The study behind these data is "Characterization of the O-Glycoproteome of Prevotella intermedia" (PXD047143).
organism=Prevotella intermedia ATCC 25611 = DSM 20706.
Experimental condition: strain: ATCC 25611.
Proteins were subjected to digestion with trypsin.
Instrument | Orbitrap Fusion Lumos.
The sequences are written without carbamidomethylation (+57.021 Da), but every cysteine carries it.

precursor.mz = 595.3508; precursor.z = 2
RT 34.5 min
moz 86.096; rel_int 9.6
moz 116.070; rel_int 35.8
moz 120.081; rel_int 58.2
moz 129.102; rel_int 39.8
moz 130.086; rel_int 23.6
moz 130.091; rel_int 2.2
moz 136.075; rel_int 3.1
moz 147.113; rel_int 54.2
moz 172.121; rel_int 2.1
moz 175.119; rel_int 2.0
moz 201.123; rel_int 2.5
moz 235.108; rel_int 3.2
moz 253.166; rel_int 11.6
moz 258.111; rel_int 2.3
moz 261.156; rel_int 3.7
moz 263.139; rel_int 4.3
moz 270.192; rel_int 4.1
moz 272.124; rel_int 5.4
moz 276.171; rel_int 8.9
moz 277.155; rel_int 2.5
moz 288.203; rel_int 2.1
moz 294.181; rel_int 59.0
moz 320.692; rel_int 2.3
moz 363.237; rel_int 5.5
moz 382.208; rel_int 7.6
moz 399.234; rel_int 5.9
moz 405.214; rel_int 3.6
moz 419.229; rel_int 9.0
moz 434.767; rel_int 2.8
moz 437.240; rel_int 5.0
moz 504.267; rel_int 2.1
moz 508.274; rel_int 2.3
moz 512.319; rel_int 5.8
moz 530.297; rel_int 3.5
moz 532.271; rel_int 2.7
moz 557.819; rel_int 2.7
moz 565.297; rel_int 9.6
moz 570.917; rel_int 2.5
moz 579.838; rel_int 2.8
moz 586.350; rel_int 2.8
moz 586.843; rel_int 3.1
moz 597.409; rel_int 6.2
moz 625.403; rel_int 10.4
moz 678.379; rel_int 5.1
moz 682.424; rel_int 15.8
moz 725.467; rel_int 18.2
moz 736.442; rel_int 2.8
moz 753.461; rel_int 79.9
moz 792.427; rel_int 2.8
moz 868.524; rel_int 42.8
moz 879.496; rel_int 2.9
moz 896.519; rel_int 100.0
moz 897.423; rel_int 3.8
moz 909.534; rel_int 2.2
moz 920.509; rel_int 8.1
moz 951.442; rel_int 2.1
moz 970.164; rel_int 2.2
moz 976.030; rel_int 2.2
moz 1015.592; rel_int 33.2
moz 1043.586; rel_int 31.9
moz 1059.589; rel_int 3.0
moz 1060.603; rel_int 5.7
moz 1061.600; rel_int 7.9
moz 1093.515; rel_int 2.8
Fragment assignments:
147.113: y1
294.181: y2
437.240: y3
508.274: y4
565.297: y5
678.379: y6
920.509: y8
270.192: b2
399.234: b3
512.319: b4
625.403: b5
682.424: b6
753.461: b7
896.519: b8
1043.586: b9
129.102: y1-H2O
130.086: y1-NH3
276.171: y2-H2O
277.155: y2-NH3
419.229: y3-H2O
1059.589: y9-NH3
530.297: y9-NH3(2+)
253.166: b2-NH3
382.208: b3-NH3
879.496: b8-NH3
597.409: a5
725.467: a7
868.524: a8
1015.592: a9
586.350: precursor-H2O(2+)
272.124: internal-GAE[+14.0157]
86.096: imm(L/I)
120.081: imm(F)
Interpretation: IREIIGAE[+14.0157]FK 0.90
Elemental formula: C55H92N14O15 | Intensity explained: 84% | Bonds covered: 8 of 9 | Source protein: Small ribosomal subunit protein uS13 (rpsM, A0A0H5B2R3) | Precursor neutral mass: 1188.687 Da